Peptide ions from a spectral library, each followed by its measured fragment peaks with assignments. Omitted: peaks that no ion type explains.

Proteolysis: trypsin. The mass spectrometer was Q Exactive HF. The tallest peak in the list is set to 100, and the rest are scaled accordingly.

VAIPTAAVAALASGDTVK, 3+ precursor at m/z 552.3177
143.1169 50 a2
147.1118 50 y1
157.1327 37 internal-AI-CO
171.1118 78 b2
173.1275 17 internal-TV-CO
183.1116 6 internal-TV-H2O
185.1272 31 internal-AI
201.1218 65 internal-TV
284.1954 7 b3
341.1800 39 internal-PTAA
347.2250 26 y3
440.2466 25 internal-PTAAV
511.2831 25 internal-PTAAVA
519.2732 24 y5
606.3057 73 y6
624.3680 8 b7
677.3422 100 y7
790.4213 28 y8
861.4640 16 y9
ID confidence: 0.99

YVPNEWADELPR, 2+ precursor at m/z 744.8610
175.1179 27 y1
197.1274 4 internal-VP
212.1017 36 internal-PN
235.1426 52 a2
263.1371 9 b2
272.1707 23 y2
341.1433 48 internal-PNE
385.2545 4 y3
514.2964 31 y4
613.7912 100 y10²⁺
629.3215 25 y5
700.3588 60 y6
886.4355 55 y7
1015.4792 45 y8
1129.5265 26 y9
1226.5751 66 y10
ID confidence: 0.99

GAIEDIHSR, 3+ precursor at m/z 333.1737
175.1180 77 y1
200.1074 50 y3²⁺
215.1380 48 internal-IE-CO
243.1328 16 internal-IE
256.6487 34 y4²⁺
262.1496 73 y2
314.1627 12 y5²⁺
358.1585 11 internal-IED
369.6782 100 y6-H2O²⁺
378.6840 33 y6²⁺
399.2078 83 y3
512.2911 55 y4
627.3175 93 y5
756.3561 55 y6
ID confidence: 0.99